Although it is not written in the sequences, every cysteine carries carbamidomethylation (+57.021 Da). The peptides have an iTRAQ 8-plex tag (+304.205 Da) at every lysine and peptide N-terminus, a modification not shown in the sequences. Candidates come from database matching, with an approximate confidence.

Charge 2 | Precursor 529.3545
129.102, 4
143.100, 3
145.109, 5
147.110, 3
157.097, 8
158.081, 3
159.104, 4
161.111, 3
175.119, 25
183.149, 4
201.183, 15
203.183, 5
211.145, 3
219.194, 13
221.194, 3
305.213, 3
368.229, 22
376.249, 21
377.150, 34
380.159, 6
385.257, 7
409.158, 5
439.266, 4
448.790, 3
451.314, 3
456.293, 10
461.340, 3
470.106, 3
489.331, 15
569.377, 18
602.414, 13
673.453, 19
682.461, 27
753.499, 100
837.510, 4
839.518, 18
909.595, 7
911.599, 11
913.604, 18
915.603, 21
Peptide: AILAPLR (prob. 0.99)
Modifications: only the fixed ones; Precursor error: -1.7 ppm; Backbone bonds with an ion: 5 of 6; Neutral mass: 1056.694 Da; Order taken from the database: P5-L6
Peak annotations:
- 175.12: y1
- 305.21: intact tag
- 368.23: y3-NH3
- 376.25: b1
- 385.26: y3
- 439.27: y4-NH3
- 456.29: y4
- 461.34: a2
- 489.33: b2
- 569.38: y5
- 602.41: b3
- 673.45: b4
- 682.46: y6

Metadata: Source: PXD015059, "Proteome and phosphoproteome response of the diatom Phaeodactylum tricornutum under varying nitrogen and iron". Taxon: Phaeodactylum tricornutum. The sample: material: cells; fraction: fraction 4. Spectra were acquired on LTQ Orbitrap Velos.